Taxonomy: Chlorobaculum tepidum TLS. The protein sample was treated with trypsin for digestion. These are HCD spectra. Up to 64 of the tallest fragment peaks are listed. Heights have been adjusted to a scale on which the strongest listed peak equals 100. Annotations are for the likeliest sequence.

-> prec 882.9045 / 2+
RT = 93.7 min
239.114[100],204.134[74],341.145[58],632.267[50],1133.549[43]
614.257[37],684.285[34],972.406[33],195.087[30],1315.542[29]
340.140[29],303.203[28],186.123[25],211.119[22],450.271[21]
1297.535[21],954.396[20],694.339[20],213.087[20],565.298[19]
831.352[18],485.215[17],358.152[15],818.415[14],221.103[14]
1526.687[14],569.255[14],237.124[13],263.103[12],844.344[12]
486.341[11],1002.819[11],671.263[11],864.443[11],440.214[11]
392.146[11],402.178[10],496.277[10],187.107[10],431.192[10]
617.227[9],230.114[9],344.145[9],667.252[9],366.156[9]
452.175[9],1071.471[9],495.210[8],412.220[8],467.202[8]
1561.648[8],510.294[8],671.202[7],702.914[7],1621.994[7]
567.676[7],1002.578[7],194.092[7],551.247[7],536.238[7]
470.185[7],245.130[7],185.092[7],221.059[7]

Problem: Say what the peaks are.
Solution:
204.134  y2
303.203  y3
450.271  y4
565.298  y5
694.339  y6
1133.549  y10
1526.687  y13
239.114  b2
402.178  b3
632.267  b5
844.344  b7
972.406  b8
1071.471  b9
536.238  b9++
1315.542  b11
186.123  y2-H2O
187.107  y2-NH3
221.103  b2-H2O
485.215  b4-H2O
614.257  b5-H2O
954.396  b8-H2O
1297.535  b11-H2O
211.119  a2
185.092  internal PD-CO
213.087  internal PD
263.103  internal DF
341.145  internal PDQ
344.145  internal VED
392.146  internal EDF
440.214  internal PDQV
470.185  internal EPDQ
495.210  internal TYTE
569.255  internal PDQVE
684.285  internal PDQVED

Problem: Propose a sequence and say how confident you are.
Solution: HTYTEPDQVEDFVGK
Estimated probability: 99%

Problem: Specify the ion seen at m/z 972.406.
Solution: m/z: 972.406 | Ion: b8 | Description: the first 8 residues (HTYTEPDQ), charge 1+